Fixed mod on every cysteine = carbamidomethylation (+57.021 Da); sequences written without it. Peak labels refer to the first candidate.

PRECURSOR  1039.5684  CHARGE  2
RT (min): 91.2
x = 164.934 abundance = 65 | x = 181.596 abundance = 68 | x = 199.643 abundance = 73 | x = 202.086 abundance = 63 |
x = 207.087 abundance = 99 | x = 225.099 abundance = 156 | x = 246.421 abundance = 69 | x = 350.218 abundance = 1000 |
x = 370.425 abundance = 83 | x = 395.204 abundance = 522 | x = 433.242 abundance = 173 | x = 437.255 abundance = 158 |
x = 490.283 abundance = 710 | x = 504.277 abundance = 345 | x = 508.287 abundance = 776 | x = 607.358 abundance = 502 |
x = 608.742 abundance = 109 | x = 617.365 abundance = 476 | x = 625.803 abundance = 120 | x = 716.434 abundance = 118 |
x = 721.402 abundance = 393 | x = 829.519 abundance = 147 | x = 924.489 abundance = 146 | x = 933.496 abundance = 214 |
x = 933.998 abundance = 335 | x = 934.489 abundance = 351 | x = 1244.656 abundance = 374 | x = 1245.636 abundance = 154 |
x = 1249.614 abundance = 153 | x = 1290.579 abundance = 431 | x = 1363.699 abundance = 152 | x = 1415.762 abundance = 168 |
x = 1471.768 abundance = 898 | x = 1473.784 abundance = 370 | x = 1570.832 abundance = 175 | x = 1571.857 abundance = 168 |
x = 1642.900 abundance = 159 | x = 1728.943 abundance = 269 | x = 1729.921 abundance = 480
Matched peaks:
207.087 → internal HS-H2O
225.099 → internal HS
350.218 → b3
395.204 → internal HSAV
433.242 → y4
437.255 → b4
490.283 → b5-H2O
504.277 → y5
508.287 → b5
607.358 → b6
617.365 → y6
716.434 → y7
721.402 → b8
829.519 → y8
924.489 → y19-H2O++
933.496 → y19++
933.998 → y19++ iso1
1244.656 → y12
1249.614 → b13
1471.768 → y15
1570.832 → y16
1728.943 → y18
Sequence: VIHSAVGGINEGDIVLANTAK
Reliability: confident, 99%
Molecular formula: C90H152N26O30; Theoretical neutral mass: 2077.1168 Da; Intensity explained: 73%; Backbone bonds with an ion: 12 of 20; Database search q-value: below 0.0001; Stretches of unproven order: V1-I2, N10-D13, N18-K21

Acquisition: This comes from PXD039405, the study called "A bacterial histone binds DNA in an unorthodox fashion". Whole cell extracts or sucrose-gradient fractions digested with LysC/trypsin (iST PreOmics kit); nano-LC C18 with DMSO/formic acid gradients; data-dependent positive mode on Q Exactive (HCD) or LTQ Orbitrap Velos (CID); MaxQuant label-free quantification. Experimental condition: organism: Bdellovibrio bacteriovorus; material: cells; extract: whole cell extract; method: Q Exactive, HCD, 120 min gradient. The peptides come from proteins digested with trypsin. The method of fragmentation was HCD.